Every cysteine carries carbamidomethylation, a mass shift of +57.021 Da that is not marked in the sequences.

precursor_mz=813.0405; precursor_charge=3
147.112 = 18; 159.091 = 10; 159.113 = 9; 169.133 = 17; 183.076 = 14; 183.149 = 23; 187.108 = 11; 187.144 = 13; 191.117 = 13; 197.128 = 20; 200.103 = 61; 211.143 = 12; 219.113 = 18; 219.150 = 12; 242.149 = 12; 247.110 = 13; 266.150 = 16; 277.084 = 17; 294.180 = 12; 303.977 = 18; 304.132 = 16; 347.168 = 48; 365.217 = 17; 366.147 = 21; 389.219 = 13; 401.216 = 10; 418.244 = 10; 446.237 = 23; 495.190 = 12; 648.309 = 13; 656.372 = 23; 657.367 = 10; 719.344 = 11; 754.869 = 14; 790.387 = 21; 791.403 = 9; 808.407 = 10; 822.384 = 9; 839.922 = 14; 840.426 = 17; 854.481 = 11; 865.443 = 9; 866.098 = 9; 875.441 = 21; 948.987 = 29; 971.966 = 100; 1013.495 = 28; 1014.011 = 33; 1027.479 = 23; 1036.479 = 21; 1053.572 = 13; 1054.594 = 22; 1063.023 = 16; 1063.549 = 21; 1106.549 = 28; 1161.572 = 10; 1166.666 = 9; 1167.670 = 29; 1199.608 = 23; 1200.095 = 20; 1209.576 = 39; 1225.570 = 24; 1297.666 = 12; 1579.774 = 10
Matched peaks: y1 +K (147.112); y2 +F (294.180); y3 +A (365.217); y14++ (808.407); y17++ +PDD (971.966); y18++ +E (1036.479); b2 +FA (219.113); b3 +M(+15.99) (366.147); b4 +E (495.190); y18-H2O++ (1027.479); a2 (191.117)
Peptide call: FAM(+15.99)EPDDFDADALRDFVTAFK
Estimated probability: 0.90
Modified residues: oxidation on M3; Theoretical neutral mass: 2436.0944 Da; Error: +2.2 ppm; Intensity explained: 22%; Cleavages seen: 7 of 20; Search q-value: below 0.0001; Source protein: Protein disulfide-isomerase A4 (PDIA4, Q29RV1); Species: Bos taurus; Neutral mass: 2436.100 Da

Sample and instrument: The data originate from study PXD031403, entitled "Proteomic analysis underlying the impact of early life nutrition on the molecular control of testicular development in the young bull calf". Sampled organism(s): Bos taurus. Conditions of this sample: material: testes parenchyma. Protease used: trypsin. The instrument in this experiment was Q Exactive; ions were fragmented by HCD.